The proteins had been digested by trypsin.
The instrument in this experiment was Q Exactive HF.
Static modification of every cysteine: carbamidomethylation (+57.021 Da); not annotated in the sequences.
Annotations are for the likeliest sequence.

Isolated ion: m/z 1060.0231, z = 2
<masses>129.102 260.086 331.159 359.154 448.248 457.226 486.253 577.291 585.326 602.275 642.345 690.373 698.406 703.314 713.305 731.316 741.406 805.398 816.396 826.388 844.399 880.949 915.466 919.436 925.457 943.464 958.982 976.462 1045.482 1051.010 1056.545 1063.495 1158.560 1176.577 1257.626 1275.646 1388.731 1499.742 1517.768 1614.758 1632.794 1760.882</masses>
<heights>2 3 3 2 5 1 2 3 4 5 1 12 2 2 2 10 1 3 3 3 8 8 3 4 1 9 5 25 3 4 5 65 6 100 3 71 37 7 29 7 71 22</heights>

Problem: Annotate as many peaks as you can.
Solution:
y4	448.248
y5	577.291
y6	690.373
y7	805.398
y8	919.436
y9	976.462
y10	1063.495
y11	1176.577
y12	1275.646
y13	1388.731
y14	1517.768
y15	1632.794
y16	1760.882
y16^2	880.949
b3	260.086
b4	359.154
b6	602.275
b7	731.316
b8	844.399
b9	943.464
b10	1056.545
y10-H2O	1045.482
y11-H2O	1158.560
y12-H2O	1257.626
b7-H2O	713.305
b8-H2O	826.388
b9-H2O	925.457
a4	331.159
a9	915.466
precursor-H2O^2	1051.010
int. DELV	457.226
int. KDEL	486.253

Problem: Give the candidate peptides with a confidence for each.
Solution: SDGVKDELVLSGNDIESVSR
Certainty: 99%

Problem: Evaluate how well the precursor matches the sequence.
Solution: The theoretical value, m/z 1060.0293, yields a relative error of -5.9 ppm.

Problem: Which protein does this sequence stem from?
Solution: Large ribosomal subunit protein uL6 alpha-beta domain-containing protein (PPAR00522_LOCUS15896, A0A6U0XEJ6, Polytomella parva), residues 138 to 157.

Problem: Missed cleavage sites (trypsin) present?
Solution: 1: after K5.

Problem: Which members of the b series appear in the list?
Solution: b3, b4, b6, b7, b8, b9 and b10.